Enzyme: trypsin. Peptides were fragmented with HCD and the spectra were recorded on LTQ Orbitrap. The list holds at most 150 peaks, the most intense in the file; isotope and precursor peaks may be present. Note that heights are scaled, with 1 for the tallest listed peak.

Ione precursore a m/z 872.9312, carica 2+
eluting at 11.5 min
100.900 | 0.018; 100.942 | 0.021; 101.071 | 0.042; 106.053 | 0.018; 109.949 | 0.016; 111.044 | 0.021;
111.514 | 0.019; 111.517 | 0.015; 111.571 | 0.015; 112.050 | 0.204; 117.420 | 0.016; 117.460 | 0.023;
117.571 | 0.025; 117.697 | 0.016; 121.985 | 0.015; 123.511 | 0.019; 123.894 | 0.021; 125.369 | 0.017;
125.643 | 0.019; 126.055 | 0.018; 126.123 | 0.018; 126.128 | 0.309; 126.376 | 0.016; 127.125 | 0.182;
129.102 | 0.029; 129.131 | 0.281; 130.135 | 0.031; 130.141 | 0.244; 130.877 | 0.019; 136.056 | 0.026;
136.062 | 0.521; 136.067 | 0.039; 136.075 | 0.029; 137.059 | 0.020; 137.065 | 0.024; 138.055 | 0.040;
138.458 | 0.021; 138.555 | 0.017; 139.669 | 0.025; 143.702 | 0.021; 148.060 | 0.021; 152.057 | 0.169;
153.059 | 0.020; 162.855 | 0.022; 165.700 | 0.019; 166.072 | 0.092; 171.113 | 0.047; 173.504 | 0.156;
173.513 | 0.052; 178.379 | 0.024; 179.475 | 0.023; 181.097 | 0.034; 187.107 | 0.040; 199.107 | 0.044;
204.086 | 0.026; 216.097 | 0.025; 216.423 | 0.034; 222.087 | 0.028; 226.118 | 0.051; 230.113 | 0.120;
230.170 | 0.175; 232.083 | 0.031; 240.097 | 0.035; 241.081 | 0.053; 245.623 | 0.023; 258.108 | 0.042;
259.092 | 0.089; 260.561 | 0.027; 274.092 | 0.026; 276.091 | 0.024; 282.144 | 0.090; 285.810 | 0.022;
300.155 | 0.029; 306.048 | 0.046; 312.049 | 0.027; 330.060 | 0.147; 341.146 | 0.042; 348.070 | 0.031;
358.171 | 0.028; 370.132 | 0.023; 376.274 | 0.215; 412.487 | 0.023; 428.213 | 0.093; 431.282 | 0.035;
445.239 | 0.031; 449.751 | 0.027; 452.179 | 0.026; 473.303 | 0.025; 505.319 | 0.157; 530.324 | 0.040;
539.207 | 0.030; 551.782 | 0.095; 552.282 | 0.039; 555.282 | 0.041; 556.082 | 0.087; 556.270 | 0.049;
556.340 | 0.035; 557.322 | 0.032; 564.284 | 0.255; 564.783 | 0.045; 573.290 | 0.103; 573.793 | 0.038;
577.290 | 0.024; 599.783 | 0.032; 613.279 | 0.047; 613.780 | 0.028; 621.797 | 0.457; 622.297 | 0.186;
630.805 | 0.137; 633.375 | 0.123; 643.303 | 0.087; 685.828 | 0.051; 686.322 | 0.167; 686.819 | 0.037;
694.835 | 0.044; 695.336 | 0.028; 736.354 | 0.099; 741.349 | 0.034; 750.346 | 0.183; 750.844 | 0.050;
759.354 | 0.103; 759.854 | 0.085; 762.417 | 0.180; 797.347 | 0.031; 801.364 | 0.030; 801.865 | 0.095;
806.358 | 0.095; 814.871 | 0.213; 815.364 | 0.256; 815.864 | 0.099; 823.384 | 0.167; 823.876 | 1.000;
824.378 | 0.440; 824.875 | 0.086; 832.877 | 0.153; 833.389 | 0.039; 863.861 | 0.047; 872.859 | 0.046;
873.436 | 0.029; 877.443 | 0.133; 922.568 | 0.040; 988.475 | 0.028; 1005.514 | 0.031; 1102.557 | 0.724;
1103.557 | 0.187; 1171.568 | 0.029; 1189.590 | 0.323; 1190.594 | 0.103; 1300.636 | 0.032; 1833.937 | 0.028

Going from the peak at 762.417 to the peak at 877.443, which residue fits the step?
It works out to 115.026, which fits aspartate (D) (residue mass 115.027).

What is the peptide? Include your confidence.
  PTTQQSPQDEQEK(tmt): 0.99

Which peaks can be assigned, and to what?
376.274 (y(1) +K(tmt)), 505.319 (y(2) +E), 633.375 (y(3) +Q), 762.417 (y(4) +E), 877.443 (y(5) +D), 1102.557 (y(7) +PQ), 551.782 (y(7)^2), 1189.590 (y(8) +S), 199.107 (b(2) +PT), 300.155 (b(3) +T), 428.213 (b(4) +Q), 556.270 (b(5) +Q), 643.303 (b(6) +S), 988.475 (y(6)-NH3), 1171.568 (y(8)-H2O), 181.097 (b(2)-H2O), 282.144 (b(3)-H2O), 171.113 (a(2)), 341.146 (int PQD), 358.171 (int TQQ), 101.071 (imm Q), 230.170 (intact tag), 126.123 (reporter), 126.128 (reporter), 127.125 (reporter), 129.131 (reporter), 130.135 (reporter), 130.141 (reporter), 552.282 (y(7)^2 isotope), 1103.557 (y(7) isotope), 1190.594 (y(8) isotope)